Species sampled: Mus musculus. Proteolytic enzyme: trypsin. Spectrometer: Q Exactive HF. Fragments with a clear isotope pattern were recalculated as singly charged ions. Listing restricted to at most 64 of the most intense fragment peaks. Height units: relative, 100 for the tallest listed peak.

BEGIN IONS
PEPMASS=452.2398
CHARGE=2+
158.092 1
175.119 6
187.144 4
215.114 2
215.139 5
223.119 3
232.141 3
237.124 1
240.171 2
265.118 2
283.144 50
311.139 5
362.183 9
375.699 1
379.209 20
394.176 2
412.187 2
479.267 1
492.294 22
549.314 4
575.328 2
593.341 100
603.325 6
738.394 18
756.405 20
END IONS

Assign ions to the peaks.
175.119 y1
232.141 y2
379.209 y3
492.294 y4
593.341 y5
756.405 y6
311.139 b2
412.187 b3
158.092 y1-NH3
215.114 y2-NH3
362.183 y3-NH3
575.328 y5-H2O
738.394 y6-H2O
394.176 b3-H2O
283.144 a2
187.144 internal TL-CO
215.139 internal TL
237.124 internal YT-CO
265.118 internal YT

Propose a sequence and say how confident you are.
FYTLFGR
Match probability: 0.99

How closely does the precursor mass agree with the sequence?
Calculated m/z 452.2398 implies an error of 0.0 ppm.

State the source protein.
Bifunctional glutamate/proline--tRNA ligase (Eprs1, Q8CGC7), residues 1504 to 1510.

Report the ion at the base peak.
mz=593.341; ion=y5; description=the last 5 residues (TLFGR), charge 1+

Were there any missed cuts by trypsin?
There are none.